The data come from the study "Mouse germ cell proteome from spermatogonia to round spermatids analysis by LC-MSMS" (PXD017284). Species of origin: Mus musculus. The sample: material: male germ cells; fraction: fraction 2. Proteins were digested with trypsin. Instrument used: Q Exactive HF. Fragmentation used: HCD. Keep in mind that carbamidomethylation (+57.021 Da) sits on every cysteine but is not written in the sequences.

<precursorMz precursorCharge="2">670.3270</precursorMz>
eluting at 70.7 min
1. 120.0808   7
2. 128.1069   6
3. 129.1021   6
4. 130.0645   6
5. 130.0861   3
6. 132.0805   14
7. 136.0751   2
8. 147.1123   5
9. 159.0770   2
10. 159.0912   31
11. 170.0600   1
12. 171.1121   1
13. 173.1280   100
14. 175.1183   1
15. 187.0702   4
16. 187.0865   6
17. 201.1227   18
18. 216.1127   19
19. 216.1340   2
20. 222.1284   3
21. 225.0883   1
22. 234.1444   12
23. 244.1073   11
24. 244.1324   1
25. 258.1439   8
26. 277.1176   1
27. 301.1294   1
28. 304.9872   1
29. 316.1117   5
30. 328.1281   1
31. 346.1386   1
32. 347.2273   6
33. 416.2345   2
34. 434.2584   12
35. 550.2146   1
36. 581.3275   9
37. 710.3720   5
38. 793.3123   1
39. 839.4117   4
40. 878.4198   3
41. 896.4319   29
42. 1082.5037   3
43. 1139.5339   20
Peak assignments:
147.1123: y1+ +K
234.1444: y2+ +S
347.2273: y3+ +L
434.2584: y4+ +S
581.3275: y5+ +F
710.3720: y6+ +E
839.4117: y7+ +E
896.4319: y8+ +G
1082.5037: y9+ +W
1139.5339: y10+ +G
201.1227: b2+ +SI
258.1439: b3+ +G
129.1021: y1-H2O+
130.0861: y1-NH3+
216.1340: y2-H2O+
878.4198: y8-H2O+
173.1280: a2+
159.0770: GE-CO internal
171.1121: IG internal
187.0702: GE internal
216.1127: GW-CO internal
244.1073: GW internal
277.1176: EF internal
301.1294: GWG internal
316.1117: GEE internal
120.0808: F immonium
159.0912: W immonium
Likeliest peptide: SIGWGEEFSLSK, 99%
PTMs: none; Calculated monoisotopic mass: 1338.6456 Da; Precursor error: -4.6 ppm; Backbone bonds with an ion: 10 of 11; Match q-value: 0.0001; Protein match: Protein archease (Zbtb8os, Q505B7); Position in protein: 125-136; Measured neutral mass: 1338.639 Da; Order not fixed by the main ion series: S1-I2